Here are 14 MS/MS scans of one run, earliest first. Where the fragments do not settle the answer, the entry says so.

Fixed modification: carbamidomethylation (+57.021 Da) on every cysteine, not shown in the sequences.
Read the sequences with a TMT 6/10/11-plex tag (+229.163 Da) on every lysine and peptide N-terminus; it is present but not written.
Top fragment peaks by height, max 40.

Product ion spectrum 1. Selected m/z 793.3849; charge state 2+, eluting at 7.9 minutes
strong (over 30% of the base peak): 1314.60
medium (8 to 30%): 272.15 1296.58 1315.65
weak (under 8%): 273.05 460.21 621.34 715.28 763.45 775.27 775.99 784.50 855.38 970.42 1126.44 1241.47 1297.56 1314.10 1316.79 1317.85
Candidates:
1. DDERYPGHDPR (0.90)
Modified residues: only the fixed ones
Theoretical neutral mass: 1584.7484 Da
From protein: 2,3-bisphosphoglycerate-dependent phosphoglycerate mutase (gpmA, P62709)
Species: Escherichia coli
Order taken from the database: E3-D9, P10-R11
Fragment assignments:
- 272.15: y2
- 460.21: b2
- 784.50: precursor-H2O++
- 1126.44: y9
- 1241.47: y10
- 1296.58: b9-H2O
- 1314.60: b9
- 1315.65: b9 isotope

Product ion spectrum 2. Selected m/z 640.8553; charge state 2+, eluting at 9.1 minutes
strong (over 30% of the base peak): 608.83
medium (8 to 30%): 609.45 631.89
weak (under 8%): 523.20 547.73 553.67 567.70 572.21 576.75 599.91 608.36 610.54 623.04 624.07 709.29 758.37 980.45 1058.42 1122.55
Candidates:
1. AAAEGEM[Oxidation]K (0.90)
Modified residues: oxidation on M7
Theoretical neutral mass: 1279.6848 Da
From protein: Glyceraldehyde-3-phosphate dehydrogenase A (gapA, P0A9B4)
Species: Escherichia coli
Order taken from the database: A1-E4, G5-E6, M7-K8
Fragment assignments:
- 523.20: y2
- 572.21: b4
- 631.89: precursor-H2O++
- 758.37: b6

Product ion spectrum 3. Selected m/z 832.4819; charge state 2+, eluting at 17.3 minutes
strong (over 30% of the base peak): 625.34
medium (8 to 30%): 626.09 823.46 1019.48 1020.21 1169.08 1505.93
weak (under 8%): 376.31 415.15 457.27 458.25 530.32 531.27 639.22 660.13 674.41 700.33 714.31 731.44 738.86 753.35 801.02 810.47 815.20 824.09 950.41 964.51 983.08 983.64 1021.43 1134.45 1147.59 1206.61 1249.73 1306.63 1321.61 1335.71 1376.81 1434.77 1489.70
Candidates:
1. VEGGQHLNVNVLR (0.90)
Modified residues: only the fixed ones
Theoretical neutral mass: 1662.9368 Da
From protein: Autonomous glycyl radical cofactor (grcA, P68067)
Species: Escherichia coli
Order taken from the database: G3-Q5, H6-L7, N8-V11
Fragment assignments:
- 458.25: b2
- 700.33: b5
- 714.31: y6
- 810.47: y7-NH3
- 823.46: precursor-H2O++
- 950.41: b7
- 964.51: y8
- 1206.61: y11
- 1249.73: a10
- 1335.71: y12
- 1376.81: b11
- 1489.70: b12

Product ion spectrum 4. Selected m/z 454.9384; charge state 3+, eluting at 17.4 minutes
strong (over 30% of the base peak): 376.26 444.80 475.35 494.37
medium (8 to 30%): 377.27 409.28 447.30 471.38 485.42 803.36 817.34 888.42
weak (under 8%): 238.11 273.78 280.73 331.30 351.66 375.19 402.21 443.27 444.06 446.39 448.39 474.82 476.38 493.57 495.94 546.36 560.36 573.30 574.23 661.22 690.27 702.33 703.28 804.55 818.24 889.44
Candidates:
1. ETLEDAVK (0.99)
Modified residues: only the fixed ones
Theoretical neutral mass: 1361.7808 Da
From protein: Autonomous glycyl radical cofactor (grcA, P68067)
Species: Escherichia coli
Order taken from the database: E1-L3
Fragment assignments:
- 238.11: y2++
- 376.26: y1
- 377.27: y1 isotope
- 409.28: b5++
- 444.80: b6++
- 475.35: y2
- 476.38: y2 isotope
- 485.42: b7-H2O++
- 494.37: b7++
- 546.36: y3
- 573.30: b3
- 574.23: b3 isotope
- 702.33: b4
- 703.28: b4 isotope
- 817.34: b5
- 818.24: b5 isotope
- 888.42: b6
- 889.44: b6 isotope

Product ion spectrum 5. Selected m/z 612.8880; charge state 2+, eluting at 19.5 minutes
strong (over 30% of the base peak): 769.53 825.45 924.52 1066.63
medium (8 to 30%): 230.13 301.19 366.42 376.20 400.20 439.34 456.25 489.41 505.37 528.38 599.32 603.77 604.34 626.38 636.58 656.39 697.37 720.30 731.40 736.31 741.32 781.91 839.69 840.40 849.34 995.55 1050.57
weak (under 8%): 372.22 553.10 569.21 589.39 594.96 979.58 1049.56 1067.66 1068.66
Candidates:
1. AVQAGIPLAR (0.99)
Modified residues: only the fixed ones
Theoretical neutral mass: 1223.7553 Da
From protein: Isoaspartyl dipeptidase (iadA, P39377)
Species: Escherichia coli
Order taken from the database: P7-L8
Fragment assignments:
- 301.19: b1
- 372.22: a2
- 400.20: b2
- 456.25: y4
- 528.38: b3
- 569.21: y5
- 599.32: b4
- 603.77: precursor-H2O++
- 626.38: y6
- 656.39: b5
- 697.37: y7
- 769.53: b6
- 825.45: y8
- 924.52: y9
- 979.58: b8
- 1050.57: b9

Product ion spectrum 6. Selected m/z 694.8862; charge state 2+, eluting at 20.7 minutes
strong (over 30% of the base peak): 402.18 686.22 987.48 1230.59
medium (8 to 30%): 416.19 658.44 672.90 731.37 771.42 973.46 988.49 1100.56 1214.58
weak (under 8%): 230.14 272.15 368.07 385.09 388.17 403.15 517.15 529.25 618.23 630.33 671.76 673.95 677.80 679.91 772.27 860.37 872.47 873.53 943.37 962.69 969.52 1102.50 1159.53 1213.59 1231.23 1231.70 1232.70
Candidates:
1. GELEITDINR (0.99)
Modified residues: only the fixed ones
Theoretical neutral mass: 1387.7510 Da
From protein: Glucose-1-phosphate thymidylyltransferase 1 (rfbA, P37744)
Species: Escherichia coli
Order taken from the database: none
Fragment assignments:
- 272.15: y2-NH3
- 385.09: y3-NH3
- 388.17: a2
- 402.18: y3
- 403.15: y3 isotope
- 416.19: b2
- 517.15: y4
- 529.25: b3
- 618.23: y5
- 630.33: a4
- 658.44: b4
- 686.22: precursor-H2O++
- 731.37: y6
- 771.42: b5
- 772.27: b5 isotope
- 860.37: y7
- 872.47: b6
- 873.53: b6 isotope
- 969.52: b7-H2O
- 973.46: y8
- 987.48: b7
- 988.49: b7 isotope
- 1100.56: b8
- 1102.50: y9
- 1214.58: b9

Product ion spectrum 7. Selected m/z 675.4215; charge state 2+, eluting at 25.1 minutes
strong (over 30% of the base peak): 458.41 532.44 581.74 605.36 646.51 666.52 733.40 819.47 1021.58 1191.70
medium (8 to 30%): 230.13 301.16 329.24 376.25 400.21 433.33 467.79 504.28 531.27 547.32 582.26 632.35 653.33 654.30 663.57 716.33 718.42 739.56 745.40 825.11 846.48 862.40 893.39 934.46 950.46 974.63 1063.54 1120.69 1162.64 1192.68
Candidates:
1. VAMTLTGAK (0.99)
Modified residues: only the fixed ones
Theoretical neutral mass: 1348.8154 Da
From protein: L-lactate dehydrogenase (lldD, Q8XDF7)
Species: Escherichia coli
Order taken from the database: G7-A8
Fragment assignments:
- 301.16: a1
- 329.24: b1
- 376.25: y1
- 400.21: b2
- 504.28: y3
- 531.27: b3
- 605.36: y4
- 632.35: b4
- 666.52: precursor-H2O++
- 718.42: y5
- 745.40: b5
- 819.47: y6
- 846.48: b6
- 950.46: y7
- 974.63: b8
- 1021.58: y8

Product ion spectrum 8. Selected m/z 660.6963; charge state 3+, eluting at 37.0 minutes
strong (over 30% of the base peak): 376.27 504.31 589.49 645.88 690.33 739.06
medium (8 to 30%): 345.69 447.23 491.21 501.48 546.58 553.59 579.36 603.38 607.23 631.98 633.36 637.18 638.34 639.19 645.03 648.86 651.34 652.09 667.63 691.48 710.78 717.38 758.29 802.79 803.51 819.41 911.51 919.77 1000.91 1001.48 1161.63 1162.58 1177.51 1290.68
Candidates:
1. AGFSEEQQAIWQK (0.90)
Modified residues: only the fixed ones
Theoretical neutral mass: 1979.0518 Da
From protein: Selenocysteine-specific elongation factor (selB, P14081)
Species: Escherichia coli
Order taken from the database: A1-A9
Fragment assignments:
- 345.69: y3++
- 376.27: y1
- 504.31: y2
- 589.49: b9++
- 645.88: b10++
- 690.33: y3
- 691.48: y3 isotope
- 739.06: b11++
- 803.51: y4
- 1177.51: b9
- 1290.68: b10

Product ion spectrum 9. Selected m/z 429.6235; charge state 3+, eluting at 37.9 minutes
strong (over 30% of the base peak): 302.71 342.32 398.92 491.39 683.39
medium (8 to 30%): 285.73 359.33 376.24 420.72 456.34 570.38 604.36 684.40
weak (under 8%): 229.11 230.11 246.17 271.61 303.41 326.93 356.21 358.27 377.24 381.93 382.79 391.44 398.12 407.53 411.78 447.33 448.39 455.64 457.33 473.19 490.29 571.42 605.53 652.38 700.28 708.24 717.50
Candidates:
1. QVILLDK (0.99)
Modified residues: only the fixed ones
Theoretical neutral mass: 1285.8375 Da
From protein: Large ribosomal subunit protein bL9 (rplI, P0A7R3)
Species: Escherichia coli
Order taken from the database: Q1-I3
Fragment assignments:
- 285.73: b3++
- 302.71: y3++
- 342.32: b4++
- 359.33: y4++
- 376.24: y1
- 377.24: y1 isotope
- 398.92: b5++
- 456.34: b6++ or y6-H2O++
- 491.39: y2
- 570.38: b3
- 571.42: b3 isotope
- 604.36: y3
- 605.53: y3 isotope
- 683.39: b4
- 684.40: b4 isotope
- 717.50: y4

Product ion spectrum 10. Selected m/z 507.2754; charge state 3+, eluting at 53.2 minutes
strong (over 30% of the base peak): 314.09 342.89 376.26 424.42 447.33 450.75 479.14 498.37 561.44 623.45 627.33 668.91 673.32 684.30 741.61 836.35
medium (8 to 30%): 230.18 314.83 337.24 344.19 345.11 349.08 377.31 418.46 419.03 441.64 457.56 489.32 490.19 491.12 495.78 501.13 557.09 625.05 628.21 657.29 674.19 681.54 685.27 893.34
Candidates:
1. WEQYGPELLR (0.90)
Modified residues: only the fixed ones
Theoretical neutral mass: 1518.8034 Da
From protein: Proline--tRNA ligase (proS, Q8X8W2)
Species: Escherichia coli
Order taken from the database: W1-Q3, E7-R10
Fragment assignments:
- 314.09: y5++
- 337.24: b3++
- 342.89: y6++
- 424.42: y7++
- 447.33: b5++
- 495.78: b6++
- 627.33: y5
- 628.21: y5 isotope
- 673.32: b3 or b9++
- 684.30: y6
- 685.27: y6 isotope
- 836.35: b4
- 893.34: b5

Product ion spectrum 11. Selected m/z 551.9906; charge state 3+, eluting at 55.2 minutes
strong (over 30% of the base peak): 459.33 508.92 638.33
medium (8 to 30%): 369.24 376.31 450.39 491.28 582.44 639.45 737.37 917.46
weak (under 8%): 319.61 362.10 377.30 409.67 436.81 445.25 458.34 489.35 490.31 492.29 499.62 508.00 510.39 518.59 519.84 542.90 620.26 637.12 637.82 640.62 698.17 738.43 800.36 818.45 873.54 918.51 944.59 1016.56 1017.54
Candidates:
1. ASTLDTVVFDK (0.99)
Modified residues: only the fixed ones
Theoretical neutral mass: 1652.9391 Da
From protein: Copper-exporting P-type ATPase (copA, Q8XD24)
Species: Escherichia coli
Order taken from the database: A1-T3, L4-T6
Fragment assignments:
- 319.61: y3++
- 369.24: y4++
- 376.31: y1
- 377.30: y1 isotope
- 450.39: b7-H2O++
- 459.33: b7++
- 489.35: b3
- 491.28: y2
- 492.29: y2 isotope
- 508.92: b8++
- 582.44: b9++
- 620.26: y3-H2O
- 638.33: y3
- 639.45: y3 isotope
- 737.37: y4
- 738.43: y4 isotope
- 818.45: b6
- 917.46: b7
- 918.51: b7 isotope
- 1016.56: b8
- 1017.54: b8 isotope

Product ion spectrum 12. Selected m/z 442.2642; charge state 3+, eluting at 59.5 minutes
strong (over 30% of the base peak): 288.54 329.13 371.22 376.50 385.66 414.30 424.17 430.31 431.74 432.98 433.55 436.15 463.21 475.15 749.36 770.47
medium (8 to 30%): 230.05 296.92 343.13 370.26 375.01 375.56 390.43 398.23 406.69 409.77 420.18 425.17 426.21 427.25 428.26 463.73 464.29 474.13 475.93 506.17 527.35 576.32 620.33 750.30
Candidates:
1. IYNEISK (0.90)
Modified residues: only the fixed ones
Theoretical neutral mass: 1323.7804 Da
From protein: Probable Fe(2+)-trafficking protein (yggX, P0A8P4)
Species: Escherichia coli
Order taken from the database: none
Fragment assignments:
- 343.13: b1
- 375.56: b4++
- 431.74: b5++
- 463.21: y2
- 475.15: b6++
- 506.17: b2
- 576.32: y3
- 620.33: b3
- 749.36: b4
- 750.30: b4 isotope

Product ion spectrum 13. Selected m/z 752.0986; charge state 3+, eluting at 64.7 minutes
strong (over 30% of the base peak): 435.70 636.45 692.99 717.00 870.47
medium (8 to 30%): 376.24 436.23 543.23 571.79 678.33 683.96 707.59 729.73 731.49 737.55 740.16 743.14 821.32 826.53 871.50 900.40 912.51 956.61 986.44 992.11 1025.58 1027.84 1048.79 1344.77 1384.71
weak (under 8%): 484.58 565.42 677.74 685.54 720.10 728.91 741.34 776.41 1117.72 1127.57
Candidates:
1. DNAEITIVGELPPQTAK (0.60)
2. another sequence or form (0.40)
Fragment assignments:
- 376.24: y1
- 435.70: y6++
- 543.23: b8++
- 571.79: b9++
- 636.45: b10++
- 683.96: b11-H2O++
- 692.99: b11++
- 870.47: y6
- 871.50: y6 isotope
- 986.44: b7
- 1384.71: b11

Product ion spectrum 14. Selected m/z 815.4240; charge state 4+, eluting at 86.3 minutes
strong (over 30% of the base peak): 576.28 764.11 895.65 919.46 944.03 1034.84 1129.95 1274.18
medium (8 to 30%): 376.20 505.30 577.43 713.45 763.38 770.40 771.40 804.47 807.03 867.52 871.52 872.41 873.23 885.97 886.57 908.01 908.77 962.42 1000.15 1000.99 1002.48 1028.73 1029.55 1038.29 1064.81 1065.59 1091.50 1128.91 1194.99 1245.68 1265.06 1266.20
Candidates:
1. VEMVQIVRPEDSMAALEEMTGHAEK (0.99)
Modified residues: only the fixed ones
Theoretical neutral mass: 3257.6500 Da
From protein: Serine--tRNA ligase (serS, P0A8L3)
Species: Escherichia coli
Order taken from the database: V1-V7, P9-D11, M13-A14, A15-L16
Fragment assignments:
- 376.20: y1
- 505.30: y2
- 576.28: y3
- 577.43: y3 isotope
- 713.45: y4
- 763.38: b11++
- 770.40: y5
- 771.40: y5 isotope
- 807.03: b12++
- 867.52: y14++
- 871.52: y6
- 908.01: b14++
- 1000.15: b16++
- 1002.48: y7
- 1028.73: b7
- 1029.55: b7 isotope
- 1038.29: y17++
- 1064.81: b17++
- 1128.91: b18++
- 1194.99: b19++

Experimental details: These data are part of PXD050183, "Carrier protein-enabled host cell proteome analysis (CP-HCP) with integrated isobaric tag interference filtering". The material is from Escherichia coli. Conditions of this sample: strain: DH5-alpha; material: cell lysate digest; medium: LB broth. Protease for the digest: trypsin. MS instrument: Orbitrap Fusion | fragmentation: CID. Fragment tolerance: 0.5 m/z.